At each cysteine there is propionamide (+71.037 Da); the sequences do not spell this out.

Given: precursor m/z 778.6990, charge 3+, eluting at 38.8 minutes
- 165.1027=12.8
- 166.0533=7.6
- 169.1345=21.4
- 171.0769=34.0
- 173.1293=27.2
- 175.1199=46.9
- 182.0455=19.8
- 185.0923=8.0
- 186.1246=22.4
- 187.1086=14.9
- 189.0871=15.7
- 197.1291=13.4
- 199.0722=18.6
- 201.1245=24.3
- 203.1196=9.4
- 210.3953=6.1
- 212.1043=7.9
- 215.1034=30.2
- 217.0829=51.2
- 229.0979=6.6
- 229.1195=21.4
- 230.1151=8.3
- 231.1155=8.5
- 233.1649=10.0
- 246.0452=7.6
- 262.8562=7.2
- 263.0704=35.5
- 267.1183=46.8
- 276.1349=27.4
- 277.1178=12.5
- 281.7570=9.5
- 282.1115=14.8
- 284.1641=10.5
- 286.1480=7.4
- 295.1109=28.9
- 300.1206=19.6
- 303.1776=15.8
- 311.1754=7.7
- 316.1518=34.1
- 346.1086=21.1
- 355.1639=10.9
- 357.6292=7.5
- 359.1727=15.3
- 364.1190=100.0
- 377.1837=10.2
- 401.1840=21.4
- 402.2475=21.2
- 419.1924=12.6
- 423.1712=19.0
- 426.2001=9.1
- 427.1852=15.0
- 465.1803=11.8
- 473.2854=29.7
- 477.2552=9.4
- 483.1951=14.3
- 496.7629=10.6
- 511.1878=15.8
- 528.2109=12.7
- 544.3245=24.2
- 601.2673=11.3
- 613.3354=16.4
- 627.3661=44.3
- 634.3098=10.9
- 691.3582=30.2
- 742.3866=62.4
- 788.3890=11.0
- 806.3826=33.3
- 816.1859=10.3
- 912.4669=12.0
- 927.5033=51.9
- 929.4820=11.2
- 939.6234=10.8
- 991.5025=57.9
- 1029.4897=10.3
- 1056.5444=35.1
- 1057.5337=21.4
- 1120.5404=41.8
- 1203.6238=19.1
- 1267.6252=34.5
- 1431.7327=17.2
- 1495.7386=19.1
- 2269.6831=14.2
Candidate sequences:
* TDM[+15.9949]FQTVDLFEGKDM[+15.9949]AAVQR (almost certain)
Matched intensity: 52%
Organism: Homo sapiens
Stretches of unproven order: T1-D2, Q5-V7, D8-L9, G12-K13
Identified fragments: y1 = 175.1199; a2 = 189.0871; b2-H2O = 199.0722; b2 = 217.0829; y2-NH3 = 286.1480; b3-CH4SO = 300.1206; y2 = 303.1776; internal-TVD = 316.1518; b3-H2O = 346.1086; internal-FQT-H2O = 359.1727; b3 = 364.1190; internal-FQT = 377.1837; y3 = 402.2475; internal-M[+15.9949]FQ = 423.1712; y4 = 473.2854; a4 = 483.1951; b4 = 511.1878; y5 = 544.3245; y11++ = 634.3098; y6 = 691.3582; y7-CH4SO = 742.3866; y7 = 806.3826; y9-CH4SO = 927.5033; y9 = 991.5025; y10-CH4SO = 1056.5444; y10 = 1120.5404; y11-CH4SO = 1203.6238; y11 = 1267.6252; y13-CH4SO = 1431.7327; y13 = 1495.7386

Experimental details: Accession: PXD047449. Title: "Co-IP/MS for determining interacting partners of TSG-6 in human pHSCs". Origin (species): Homo sapiens. Sample conditions: material: primary hepatic stellate cells; treatment: recombinant His-tagged TSG-6; time: 2 h; extract: anti-His tag co-immunoprecipitation. The digestion used trypsin. Measured on Orbitrap Fusion (HCD).